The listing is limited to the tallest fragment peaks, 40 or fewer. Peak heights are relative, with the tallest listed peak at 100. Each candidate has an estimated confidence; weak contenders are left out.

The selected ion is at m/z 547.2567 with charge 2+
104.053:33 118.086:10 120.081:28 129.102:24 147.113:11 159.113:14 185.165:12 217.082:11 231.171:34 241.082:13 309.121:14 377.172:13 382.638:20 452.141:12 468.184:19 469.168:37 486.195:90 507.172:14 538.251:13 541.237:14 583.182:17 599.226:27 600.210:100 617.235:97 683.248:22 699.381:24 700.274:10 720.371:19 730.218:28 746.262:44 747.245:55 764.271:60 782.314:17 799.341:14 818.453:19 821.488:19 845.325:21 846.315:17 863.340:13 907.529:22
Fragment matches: y1 118.086; y2 231.171; b4 486.195; b5 617.235; b6 764.271; b7 863.340; b2-NH3 241.082; b4-H2O 468.184; b4-NH3 469.168; b5-H2O 599.226; b5-NH3 600.210; b6-CH4SO 700.274; b6-H2O 746.262; b6-NH3 747.245; b7-CH4SO 799.341; b7-H2O 845.325; b7-NH3 846.315; p-H2O 2+ 538.251; int NNMM(ox) 507.172; imm M 104.053
Assignment: QENNMM(ox)VLV
Reliability: 99%
Modifications: oxidation on M6
Calculated monoisotopic mass: 1092.4944 Da
Error: +4.1 ppm
Taxon: Homo sapiens
Observed mass: 1092.499 Da
Order not fixed by the main ion series: Q1-N4

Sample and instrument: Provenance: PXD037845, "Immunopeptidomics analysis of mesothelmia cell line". The biological source of the sample is Homo sapiens. The peptides were analyzed without enzymatic digestion. Instrument: Orbitrap Fusion.